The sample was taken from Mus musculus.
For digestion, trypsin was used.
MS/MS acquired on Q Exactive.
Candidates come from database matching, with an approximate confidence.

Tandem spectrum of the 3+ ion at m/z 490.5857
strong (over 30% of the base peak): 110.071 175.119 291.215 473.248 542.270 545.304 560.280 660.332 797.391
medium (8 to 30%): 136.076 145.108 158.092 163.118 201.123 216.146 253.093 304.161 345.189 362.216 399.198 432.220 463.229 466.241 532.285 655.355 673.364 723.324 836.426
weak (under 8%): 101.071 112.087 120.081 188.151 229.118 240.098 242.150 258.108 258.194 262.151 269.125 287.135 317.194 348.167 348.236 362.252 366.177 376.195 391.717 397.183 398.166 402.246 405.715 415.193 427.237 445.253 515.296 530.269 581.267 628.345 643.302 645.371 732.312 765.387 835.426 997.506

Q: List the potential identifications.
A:
  (itraq4)-AEQSLHDLQER (high, 99%)

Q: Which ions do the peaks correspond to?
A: 101.071: imm. Q, 110.071: imm. H, 112.087: imm. R-NH3, 145.108: cleaved tag, 158.092: y1-NH3, 175.119: y1, 188.151: a1, 201.123: internal SL, 216.146: b1, 229.118: internal DL, 240.098: internal EQ-H2O, 242.150: internal LQ, 253.093: internal HD, 258.108: internal EQ, 287.135: y2-NH3, 304.161: y2, 317.194: a2, 345.189: b2, 366.177: internal LHD, 399.198: y6 2+, 405.715: b6 2+, 415.193: y3-NH3, 432.220: y3, 445.253: a3, 463.229: b7 2+, 466.241: internal QSLH, 473.248: b3, 532.285: a4, 542.270: b4-H2O, 545.304: y4, 560.280: b4, 643.302: y5-NH3, 645.371: a5, 655.355: b5-H2O, 660.332: y5, 673.364: b5, 797.391: y6, 997.506: y8

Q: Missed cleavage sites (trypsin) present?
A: No, none.

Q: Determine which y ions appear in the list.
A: y1, y2, y3, y4, y5, y6 and y8.

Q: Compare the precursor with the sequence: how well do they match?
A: The calculated m/z comes out at 490.5870, for an error of -2.7 ppm.

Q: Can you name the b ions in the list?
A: b1, b2, b3, b4, b5, b6 and b7.